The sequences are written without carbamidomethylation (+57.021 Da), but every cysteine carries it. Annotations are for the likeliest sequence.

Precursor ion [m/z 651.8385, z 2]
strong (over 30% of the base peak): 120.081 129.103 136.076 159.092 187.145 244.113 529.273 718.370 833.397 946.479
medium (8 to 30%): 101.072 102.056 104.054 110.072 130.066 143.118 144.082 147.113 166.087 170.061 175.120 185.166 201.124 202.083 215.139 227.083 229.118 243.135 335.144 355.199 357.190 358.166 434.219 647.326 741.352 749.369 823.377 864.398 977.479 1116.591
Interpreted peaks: 159.092 imm(W), 244.113 b2+, 946.479 y8+, 833.397 y7+, 718.370 y6+, 175.120 y1+, 1116.591 y10+, 357.190 b3+, 335.144 y2+, 647.326 y5+, 434.219 y3+
Sequences that fit:
  WGILDANVVCR	very high
Modifications: only the fixed ones
Theoretical neutral mass: 1301.6550 Da
Mass error: +5.7 ppm
Bond coverage: 9 of 10
From protein: SRCR domain-containing protein (NEMVEDRAFT_v1g124706, A7SND8)
Protein positions: 136-146
Taxon: Nematostella vectensis
Precursor neutral mass: 1301.662 Da
Termini: one end was not made by the enzyme

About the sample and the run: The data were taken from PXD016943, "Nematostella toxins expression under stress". Species of origin: Nematostella vectensis. Sample details: material: whole polyps (3 females pooled); strain: North Carolina population; treatment: control (20 °C, normal conditions). Proteins were digested with trypsin. MS2 spectra: HCD, acquired on Q Exactive.